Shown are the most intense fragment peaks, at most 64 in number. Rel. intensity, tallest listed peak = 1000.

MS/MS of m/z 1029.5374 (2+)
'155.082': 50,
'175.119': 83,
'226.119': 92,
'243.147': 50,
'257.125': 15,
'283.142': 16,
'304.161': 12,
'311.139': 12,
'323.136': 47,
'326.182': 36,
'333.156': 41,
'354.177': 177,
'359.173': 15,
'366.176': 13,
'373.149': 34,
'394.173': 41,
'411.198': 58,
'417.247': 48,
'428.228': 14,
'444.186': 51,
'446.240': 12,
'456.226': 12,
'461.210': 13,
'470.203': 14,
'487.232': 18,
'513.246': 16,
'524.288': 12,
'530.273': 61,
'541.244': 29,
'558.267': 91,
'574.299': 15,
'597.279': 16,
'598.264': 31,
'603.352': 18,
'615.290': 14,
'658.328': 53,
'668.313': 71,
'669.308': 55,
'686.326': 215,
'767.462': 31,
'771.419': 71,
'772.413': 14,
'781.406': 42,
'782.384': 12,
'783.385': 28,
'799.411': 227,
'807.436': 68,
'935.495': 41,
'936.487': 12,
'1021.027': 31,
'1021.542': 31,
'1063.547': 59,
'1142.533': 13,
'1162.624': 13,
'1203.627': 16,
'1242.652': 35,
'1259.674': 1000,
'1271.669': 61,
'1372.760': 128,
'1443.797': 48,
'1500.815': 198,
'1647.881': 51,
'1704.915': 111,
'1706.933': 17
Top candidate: PGAQGFGAIPVQQGFSVLER
How sure: 0.99
Modifications: none
Formula: C93H144N26O27
Theoretical neutral mass: 2057.0694 Da
Mass error: -4.5 ppm
Share of listed intensity explained: 84%
Backbone bonds with an ion: 16 of 19
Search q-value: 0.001
Observed mass: 2057.060 Da
Peak annotations:
- 175.119: y1
- 304.161: y2
- 417.247: y3
- 603.352: y5
- 807.436: y7
- 935.495: y8
- 1063.547: y9
- 1162.624: y10
- 1259.674: y11
- 1372.760: y12
- 1443.797: y13
- 1500.815: y14
- 1647.881: y15
- 1704.915: y16
- 155.082: b2
- 226.119: b3
- 354.177: b4
- 411.198: b5
- 558.267: b6
- 615.290: b7
- 686.326: b8
- 799.411: b9
- 1242.652: y11-NH3
- 394.173: b5-NH3
- 541.244: b6-NH3
- 597.279: b7-H2O
- 598.264: b7-NH3
- 668.313: b8-H2O
- 781.406: b9-H2O
- 782.384: b9-NH3
- 326.182: a4
- 530.273: a6
- 658.328: a8
- 771.419: a9
- 1021.027: precursor-NH3^2
- 257.125: int. QQ
- 333.156: int. QGF

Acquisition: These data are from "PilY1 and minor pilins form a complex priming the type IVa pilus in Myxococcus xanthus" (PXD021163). The origin of the sample is Myxococcus xanthus DK 1622. The sample: strain: DK1622 derivative. Enzymatic digestion was performed using trypsin. MS instrument: Q Exactive.